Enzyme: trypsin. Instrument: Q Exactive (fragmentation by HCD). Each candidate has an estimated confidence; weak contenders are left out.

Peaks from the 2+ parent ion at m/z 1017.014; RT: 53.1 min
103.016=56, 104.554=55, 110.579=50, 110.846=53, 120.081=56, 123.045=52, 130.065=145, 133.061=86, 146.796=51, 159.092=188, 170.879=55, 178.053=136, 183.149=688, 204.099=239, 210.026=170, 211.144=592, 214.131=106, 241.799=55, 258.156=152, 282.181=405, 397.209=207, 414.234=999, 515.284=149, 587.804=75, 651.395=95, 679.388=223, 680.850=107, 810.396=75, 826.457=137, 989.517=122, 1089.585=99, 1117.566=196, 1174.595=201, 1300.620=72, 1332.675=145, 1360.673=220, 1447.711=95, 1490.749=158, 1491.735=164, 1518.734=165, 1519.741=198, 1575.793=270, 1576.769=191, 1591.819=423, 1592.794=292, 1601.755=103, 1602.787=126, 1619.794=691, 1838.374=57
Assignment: RTPPAGVFYQGWSATPIAN
Probability: 0.99
Mods: none; Precursor neutral mass: 2032.013 Da
Identified fragments: 120.08: imm F; 133.06: y1; 159.09: imm W; 183.15: internal PI-CO; 204.10: y2; 211.14: internal PI; 258.16: b2; 282.18: internal PIA; 397.21: y4-NH3; 414.23: y4; 515.28: y5; 587.80: b11^2; 651.40: a7; 679.39: b7; 680.85: b12^2; 810.40: b15^2; 826.46: b8; 989.52: b9; 1089.59: a10; 1117.57: b10; 1174.60: b11; 1360.67: b12; 1447.71: b13; 1490.75: a14; 1518.73: b14; 1519.74: b14 13C; 1601.76: b15-H2O; 1602.79: b15-NH3; 1619.79: b15